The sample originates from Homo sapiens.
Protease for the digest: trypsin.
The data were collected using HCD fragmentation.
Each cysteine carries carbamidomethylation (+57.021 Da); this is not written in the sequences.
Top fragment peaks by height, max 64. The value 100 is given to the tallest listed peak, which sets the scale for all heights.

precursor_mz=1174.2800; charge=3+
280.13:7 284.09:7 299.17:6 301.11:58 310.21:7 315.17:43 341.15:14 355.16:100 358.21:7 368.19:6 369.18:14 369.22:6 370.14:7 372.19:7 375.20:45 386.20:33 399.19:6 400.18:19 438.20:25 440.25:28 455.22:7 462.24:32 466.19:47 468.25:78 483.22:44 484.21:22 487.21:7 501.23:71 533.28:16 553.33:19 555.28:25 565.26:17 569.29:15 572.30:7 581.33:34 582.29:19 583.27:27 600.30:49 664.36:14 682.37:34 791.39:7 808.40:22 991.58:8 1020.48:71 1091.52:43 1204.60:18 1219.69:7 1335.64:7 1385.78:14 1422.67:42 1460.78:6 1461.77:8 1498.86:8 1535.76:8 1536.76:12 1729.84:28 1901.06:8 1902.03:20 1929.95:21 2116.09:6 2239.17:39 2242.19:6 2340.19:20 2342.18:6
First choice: SLNADVPEQLITPLVSLGHISMLAPDQFASPMK picked at isotope +1 [fairly high]
Chemical formula: C157H255N39O48S2; Monoisotopic mass: 3518.8153 Da; Organism: Homo sapiens; Residues the ladder does not order: S1-N3, P7-I11, P13-V15, S16-L17, G18-H19, P25-D26, Q27-F28, P31-K33
Fragment ions:
y3 375.20
y4 462.24
y5 533.28
y7 808.40
y9 1020.48
y10 1091.52
y11 1204.60
y12 1335.64
y13 1422.67
y14 1535.76
y16 1729.84
y18 1929.95
y21 2239.17
y22 2340.19
y27^2 1460.78
b3 315.17
b4 386.20
b5 501.23
b6 600.30
b4-18 368.19
b4-17 369.18
b5-18 483.22
b5-17 484.21
b6-18 582.29
b6-17 583.27
a4 358.21
a6 572.30
LNA internal 299.17
NAD internal 301.11
PLV internal 310.21
PDQ internal 341.15
PEQ internal 355.16
NADV internal 400.18
PEQL internal 468.25
PEQLI internal 581.33
PEQLIT internal 682.37
y14 isotope 1536.76